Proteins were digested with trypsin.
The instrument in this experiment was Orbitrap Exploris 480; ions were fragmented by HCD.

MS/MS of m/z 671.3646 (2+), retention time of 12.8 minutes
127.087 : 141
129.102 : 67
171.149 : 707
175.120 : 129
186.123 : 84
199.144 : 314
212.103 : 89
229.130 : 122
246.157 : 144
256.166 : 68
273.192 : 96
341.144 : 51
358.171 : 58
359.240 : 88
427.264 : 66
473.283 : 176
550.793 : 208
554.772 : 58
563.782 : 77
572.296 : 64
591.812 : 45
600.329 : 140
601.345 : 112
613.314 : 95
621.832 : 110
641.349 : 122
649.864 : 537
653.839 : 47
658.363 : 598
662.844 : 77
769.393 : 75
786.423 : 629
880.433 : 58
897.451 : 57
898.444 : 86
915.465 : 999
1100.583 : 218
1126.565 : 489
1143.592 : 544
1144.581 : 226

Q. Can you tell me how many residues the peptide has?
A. 12 residues long.

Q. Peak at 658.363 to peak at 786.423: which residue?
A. The spacing of 128.060 matches glutamine (Q), whose residue mass is 128.059.

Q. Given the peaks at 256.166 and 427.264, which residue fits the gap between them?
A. The gap equals 171.098 and corresponds to lysine (K) with carbamylation, which has a residue mass of 171.101.

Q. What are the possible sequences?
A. {"VVGK[Carbamyl]EQGQNLAR": "strong"}

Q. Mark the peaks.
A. {"a2": 171.149, "y1": 175.120, "b2": 199.144, "y2-NH3": 229.130, "y2": 246.157, "b3": 256.166, "internal GK[Carbamyl]E": 358.171, "y3": 359.240, "b4": 427.264, "y4": 473.283, "y10-NH3++": 563.782, "y10++": 572.296, "y5": 601.345, "y11-NH3++": 613.314, "y11++": 621.832, "y6": 658.363, "y7-NH3": 769.393, "y7": 786.423, "y8-H2O": 897.451, "y8-NH3": 898.444, "y8": 915.465, "y10-NH3": 1126.565, "y10": 1143.592}

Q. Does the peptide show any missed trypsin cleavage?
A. No missed sites.

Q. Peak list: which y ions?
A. y1, y2, y3, y4, y5, y6, y7, y8, y10 and y11.

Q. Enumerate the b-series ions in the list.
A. b2, b3 and b4.